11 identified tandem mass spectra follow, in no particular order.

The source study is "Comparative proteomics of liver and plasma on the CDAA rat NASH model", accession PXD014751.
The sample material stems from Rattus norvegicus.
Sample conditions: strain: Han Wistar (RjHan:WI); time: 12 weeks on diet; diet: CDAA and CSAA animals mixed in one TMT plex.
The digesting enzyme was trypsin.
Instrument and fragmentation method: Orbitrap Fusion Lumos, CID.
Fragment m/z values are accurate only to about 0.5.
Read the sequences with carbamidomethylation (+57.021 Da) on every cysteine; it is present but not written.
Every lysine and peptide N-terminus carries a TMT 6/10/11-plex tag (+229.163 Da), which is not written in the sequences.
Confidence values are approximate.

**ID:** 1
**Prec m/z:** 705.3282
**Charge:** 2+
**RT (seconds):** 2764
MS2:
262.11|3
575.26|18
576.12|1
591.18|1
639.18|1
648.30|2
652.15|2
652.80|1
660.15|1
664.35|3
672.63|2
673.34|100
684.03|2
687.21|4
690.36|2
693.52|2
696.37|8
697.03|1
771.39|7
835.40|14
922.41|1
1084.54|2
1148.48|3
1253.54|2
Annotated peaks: 262.11 [y2]; 575.26 [y5]; 835.40 [b6]; 922.41 [b7]; 1148.48 [b9]; 673.34 [y6-17]; 696.37 [precursor-18^2]; 576.12 [y5+i]
Proposed sequence: ASM(+15.99)GQDSPESR (confidence 90%)
Mass error: -2.6 ppm
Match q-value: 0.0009
Species: Rattus norvegicus

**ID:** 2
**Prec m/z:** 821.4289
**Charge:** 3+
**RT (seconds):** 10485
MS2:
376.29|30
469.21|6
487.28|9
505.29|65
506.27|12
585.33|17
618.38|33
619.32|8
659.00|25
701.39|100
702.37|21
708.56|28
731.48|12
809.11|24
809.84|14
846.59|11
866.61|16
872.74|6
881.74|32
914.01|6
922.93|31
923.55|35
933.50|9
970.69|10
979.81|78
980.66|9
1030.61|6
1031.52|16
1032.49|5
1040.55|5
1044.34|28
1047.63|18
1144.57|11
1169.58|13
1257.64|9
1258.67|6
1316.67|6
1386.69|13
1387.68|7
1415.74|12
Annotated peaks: 376.29 [y1]; 505.29 [y2]; 618.38 [y3]; 731.48 [y4]; 846.59 [y5]; 933.50 [y6]; 1047.63 [y7]; 881.74 [y13^2]; 487.28 [b2]; 701.39 [b4]; 1040.55 [b7]; 1169.58 [b8]; 1316.67 [b9]; 659.00 [b9^2]; 1415.74 [b10]; 708.56 [b10^2]; 809.11 [b12^2]; 866.61 [b13^2]; 922.93 [b14^2]; 979.81 [b15^2]; 1030.61 [y7-17]; 469.21 [b2-18]; 914.01 [b14-18^2]; 970.69 [b15-18^2]; 585.33 [b8^2 or b3-17]; 506.27 [y2+i]; 619.32 [y3+i]; 702.37 [b4+i]
Proposed sequence: EQDVPNQEFVNSDLLEK (confidence 99%)
Mass error: -3.8 ppm
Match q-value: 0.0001
Species: Rattus norvegicus

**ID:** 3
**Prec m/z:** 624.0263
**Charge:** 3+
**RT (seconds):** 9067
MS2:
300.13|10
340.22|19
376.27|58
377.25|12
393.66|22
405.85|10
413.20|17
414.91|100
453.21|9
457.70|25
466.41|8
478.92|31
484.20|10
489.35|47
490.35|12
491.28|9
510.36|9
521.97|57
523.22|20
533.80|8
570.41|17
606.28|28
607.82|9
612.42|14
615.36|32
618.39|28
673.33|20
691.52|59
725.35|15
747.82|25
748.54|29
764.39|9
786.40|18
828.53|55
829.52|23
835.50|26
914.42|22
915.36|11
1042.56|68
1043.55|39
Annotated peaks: 376.27 [y1]; 489.35 [y2]; 618.39 [y3]; 828.53 [y5]; 414.91 [y5^2]; 478.92 [y6^2]; 673.33 [b4]; 786.40 [b5]; 914.42 [b6]; 457.70 [b6^2]; 1042.56 [b7]; 521.97 [b7^2]; 570.41 [b8^2]; 691.52 [b10^2]; 533.80 [y7-18^2]; 747.82 [b11^2 or y11-18^2]; 377.25 [y1+i]; 490.35 [y2+i]; 829.52 [y5+i]; 915.36 [b6+i]; 1043.55 [b7+i]
Proposed sequence: QADELQQPLELK (confidence 99%)
Mass error: -2.3 ppm
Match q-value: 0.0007
Species: Rattus norvegicus

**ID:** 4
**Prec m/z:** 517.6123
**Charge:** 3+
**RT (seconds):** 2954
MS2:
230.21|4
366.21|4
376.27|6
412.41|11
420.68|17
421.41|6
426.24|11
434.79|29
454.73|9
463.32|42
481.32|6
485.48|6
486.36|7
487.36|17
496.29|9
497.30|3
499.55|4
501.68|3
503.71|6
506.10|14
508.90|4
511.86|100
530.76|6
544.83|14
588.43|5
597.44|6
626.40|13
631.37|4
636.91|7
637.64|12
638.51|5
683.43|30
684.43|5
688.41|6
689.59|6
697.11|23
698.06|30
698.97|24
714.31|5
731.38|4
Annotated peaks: 376.27 [y1]; 463.32 [y2]; 626.40 [y3]; 683.43 [y4]; 731.38 [b5]; 366.21 [b5^2]; 434.79 [b6^2]; 544.83 [b8^2]; 588.43 [b9^2]; 454.73 [b7-17^2 or b7-18^2]; 511.86 [precursor-18^3]; 684.43 [y4+i]
Proposed sequence: RACGGHGYSK (confidence 99%)
Mass error: -2.5 ppm
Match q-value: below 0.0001
Species: Rattus norvegicus

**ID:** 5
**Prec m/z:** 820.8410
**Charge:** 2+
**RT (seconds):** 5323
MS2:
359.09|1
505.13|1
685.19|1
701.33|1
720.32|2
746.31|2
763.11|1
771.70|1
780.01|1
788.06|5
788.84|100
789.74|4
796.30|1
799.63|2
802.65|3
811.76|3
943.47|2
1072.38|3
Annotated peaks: 1072.38 [b6]; 811.76 [precursor-18^2]
Proposed sequence: EYYEEESCM(+15.99)R (confidence 90%)
Mass error: -1.4 ppm
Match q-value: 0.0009
Species: Rattus norvegicus

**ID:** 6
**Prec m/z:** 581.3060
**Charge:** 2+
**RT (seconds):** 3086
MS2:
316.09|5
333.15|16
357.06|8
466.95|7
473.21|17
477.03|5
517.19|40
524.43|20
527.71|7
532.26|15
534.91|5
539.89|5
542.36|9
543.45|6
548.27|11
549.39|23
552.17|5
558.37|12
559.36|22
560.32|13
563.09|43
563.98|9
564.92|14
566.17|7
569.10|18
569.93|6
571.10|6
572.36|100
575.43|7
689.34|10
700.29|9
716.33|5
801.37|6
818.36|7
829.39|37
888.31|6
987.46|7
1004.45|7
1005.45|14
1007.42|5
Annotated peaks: 333.15 [y3]; 689.34 [y6]; 818.36 [y7]; 473.21 [b2]; 700.29 [b4]; 829.39 [b5]; 987.46 [b7]
Proposed sequence: NEVQETGR (confidence 99%)
Mass error: -1.2 ppm
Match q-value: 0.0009
Species: Rattus norvegicus

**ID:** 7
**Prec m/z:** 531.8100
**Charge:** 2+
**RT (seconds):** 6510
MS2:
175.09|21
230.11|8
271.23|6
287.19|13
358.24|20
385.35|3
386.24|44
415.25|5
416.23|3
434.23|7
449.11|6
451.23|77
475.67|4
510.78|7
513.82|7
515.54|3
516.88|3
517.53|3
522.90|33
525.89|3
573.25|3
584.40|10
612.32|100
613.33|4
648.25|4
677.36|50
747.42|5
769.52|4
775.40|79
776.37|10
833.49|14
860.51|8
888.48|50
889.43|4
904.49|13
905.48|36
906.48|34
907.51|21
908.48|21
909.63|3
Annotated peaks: 175.09 [y1]; 451.23 [y3]; 677.36 [y5]; 776.37 [y6]; 287.19 [b1]; 386.24 [b2]; 612.32 [b4]; 775.40 [b5]; 888.48 [b6]; 271.23 [y2-17]; 434.23 [y3-17]; 358.24 [a2]; 584.40 [a4]; 747.42 [a5]; 860.51 [a6]; 522.90 [precursor-18^2]; 613.33 [b4+i]; 889.43 [b6+i]
Proposed sequence: GVPEYIR (confidence 98%)
Mass error: -1.7 ppm
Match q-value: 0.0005
Species: Rattus norvegicus

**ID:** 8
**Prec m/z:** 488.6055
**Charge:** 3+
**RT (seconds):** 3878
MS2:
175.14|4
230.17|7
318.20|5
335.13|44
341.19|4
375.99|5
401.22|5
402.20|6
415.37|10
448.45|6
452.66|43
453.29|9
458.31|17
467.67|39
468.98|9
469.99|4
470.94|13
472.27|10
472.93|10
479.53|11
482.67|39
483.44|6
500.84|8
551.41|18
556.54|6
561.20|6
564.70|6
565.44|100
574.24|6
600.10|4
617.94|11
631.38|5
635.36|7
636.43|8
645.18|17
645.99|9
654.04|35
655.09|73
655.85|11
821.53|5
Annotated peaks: 175.14 [y1]; 335.13 [y2]; 635.36 [y5]; 561.20 [y7^2]; 415.37 [b3^2]; 472.27 [b4^2]; 500.84 [b5^2]; 565.44 [b6^2]; 645.18 [b7^2]; 636.43 [b7-18^2]; 482.67 [precursor-18^3]
Proposed sequence: IKENGECR (confidence 98%)
Mass error: -1.4 ppm
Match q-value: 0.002

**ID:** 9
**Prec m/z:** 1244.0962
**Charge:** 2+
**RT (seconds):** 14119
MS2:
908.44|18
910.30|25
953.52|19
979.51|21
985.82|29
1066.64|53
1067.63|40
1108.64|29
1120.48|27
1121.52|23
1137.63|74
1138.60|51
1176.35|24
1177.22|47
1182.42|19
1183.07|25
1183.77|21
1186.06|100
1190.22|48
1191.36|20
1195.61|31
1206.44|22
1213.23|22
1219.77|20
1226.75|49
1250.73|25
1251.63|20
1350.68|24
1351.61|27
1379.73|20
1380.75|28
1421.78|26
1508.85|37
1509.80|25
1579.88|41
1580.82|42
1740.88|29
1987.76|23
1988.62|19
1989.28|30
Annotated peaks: 908.44 [y8]; 979.51 [y9]; 1108.64 [y10]; 1350.68 [y12]; 1421.78 [y13]; 953.52 [b8]; 1066.64 [b9]; 1137.63 [b10]; 1250.73 [b11]; 1379.73 [b12]; 1508.85 [b13]; 1579.88 [b14]; 1067.63 [b9+i]; 1138.60 [b10+i]; 1251.63 [b11+i]; 1509.80 [b13+i]; 1580.82 [b14+i]
Proposed sequence: GGTGSSYNLAIEEACTFGDPIV (confidence 90%)
Mass error: -2.4 ppm
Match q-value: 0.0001
Species: Rattus norvegicus

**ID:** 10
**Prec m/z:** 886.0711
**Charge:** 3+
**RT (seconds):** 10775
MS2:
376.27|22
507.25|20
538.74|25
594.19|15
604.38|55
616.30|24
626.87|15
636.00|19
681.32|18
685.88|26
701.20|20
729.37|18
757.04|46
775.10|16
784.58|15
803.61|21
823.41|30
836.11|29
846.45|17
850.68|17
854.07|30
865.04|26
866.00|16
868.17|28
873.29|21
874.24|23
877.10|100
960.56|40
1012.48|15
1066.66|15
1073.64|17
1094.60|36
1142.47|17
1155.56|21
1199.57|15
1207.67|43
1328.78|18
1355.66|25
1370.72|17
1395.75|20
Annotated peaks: 507.25 [y4]; 594.19 [y5]; 681.32 [y6]; 1142.47 [y10]; 1199.57 [y11]; 1094.60 [b8]; 1207.67 [b9]; 604.38 [b9^2]; 1370.72 [b10]; 729.37 [b11^2]; 823.41 [y7-18]; 1066.66 [b18-18^2 or a8]
Proposed sequence: YSDGDLTLIYSGGDECSSGFQR (confidence 90%)
Mass error: -1.8 ppm
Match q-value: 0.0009
Species: Rattus norvegicus

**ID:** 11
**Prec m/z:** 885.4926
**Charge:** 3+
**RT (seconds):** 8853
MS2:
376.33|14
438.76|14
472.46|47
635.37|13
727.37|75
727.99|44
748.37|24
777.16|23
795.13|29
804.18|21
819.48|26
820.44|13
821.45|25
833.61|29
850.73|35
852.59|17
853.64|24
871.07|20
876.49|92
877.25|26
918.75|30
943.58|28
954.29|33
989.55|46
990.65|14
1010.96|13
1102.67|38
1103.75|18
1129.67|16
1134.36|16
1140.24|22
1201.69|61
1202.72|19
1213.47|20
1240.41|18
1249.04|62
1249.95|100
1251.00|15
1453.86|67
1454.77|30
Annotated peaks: 376.33 [y1]; 943.58 [y6]; 472.46 [y6^2]; 1129.67 [y8]; 1453.86 [y11]; 727.37 [y11^2]; 777.16 [y12^2]; 833.61 [y13^2]; 918.75 [y15^2]; 954.29 [y16^2]; 1010.96 [y17^2]; 1134.36 [y19^2]; 635.37 [b4]; 748.37 [b5]; 819.48 [b6]; 876.49 [b7]; 438.76 [b7^2]; 989.55 [b8]; 1102.67 [b9]; 1201.69 [b10]; 1140.24 [b20^2]; 820.44 [b6+i]; 990.65 [b8+i]; 1103.75 [b9+i]; 1202.72 [b10+i]; 1454.77 [y11+i]
Proposed sequence: GTSCIAGILVPVQGEPGRQEK (confidence 99%)
Mass error: -2.5 ppm
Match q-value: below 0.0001
Species: Rattus norvegicus